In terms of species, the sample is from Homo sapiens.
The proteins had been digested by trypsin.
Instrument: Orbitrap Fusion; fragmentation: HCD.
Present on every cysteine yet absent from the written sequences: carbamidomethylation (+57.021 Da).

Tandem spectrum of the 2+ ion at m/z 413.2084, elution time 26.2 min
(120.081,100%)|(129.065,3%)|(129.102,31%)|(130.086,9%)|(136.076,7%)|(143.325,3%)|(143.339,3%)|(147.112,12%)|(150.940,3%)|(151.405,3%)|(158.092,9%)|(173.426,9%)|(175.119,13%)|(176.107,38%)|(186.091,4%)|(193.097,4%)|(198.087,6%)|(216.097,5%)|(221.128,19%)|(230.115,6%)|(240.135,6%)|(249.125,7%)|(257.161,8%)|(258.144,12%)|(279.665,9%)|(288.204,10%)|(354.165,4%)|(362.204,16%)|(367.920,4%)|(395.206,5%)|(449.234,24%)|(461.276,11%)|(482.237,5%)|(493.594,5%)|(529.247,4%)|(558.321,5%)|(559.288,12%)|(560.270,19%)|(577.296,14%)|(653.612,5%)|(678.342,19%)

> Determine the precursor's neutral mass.
824.402 Da. Working: subtract the proton mass 1.00728 from the m/z, then multiply by 2.

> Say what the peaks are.
147.112 = y1; 362.204 = y3; 449.234 = y4; 577.296 = y5; 678.342 = y6; 249.125 = b2; 129.102 = y1-18; 130.086 = y1-17; 257.161 = y2-18; 258.144 = y2-17; 559.288 = y5-18; 560.270 = y5-17; 221.128 = a2; 198.087 = int. QS-18; 216.097 = int. QS; 230.115 = int. TQ; 120.081 = imm(F)

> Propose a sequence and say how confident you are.
FTQSSQK
Probability: 99%
Close rivals: none

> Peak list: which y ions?
y1, y3, y4, y5 and y6.

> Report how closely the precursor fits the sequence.
The calculated value is m/z 413.2087, and the resulting error is -0.7 ppm.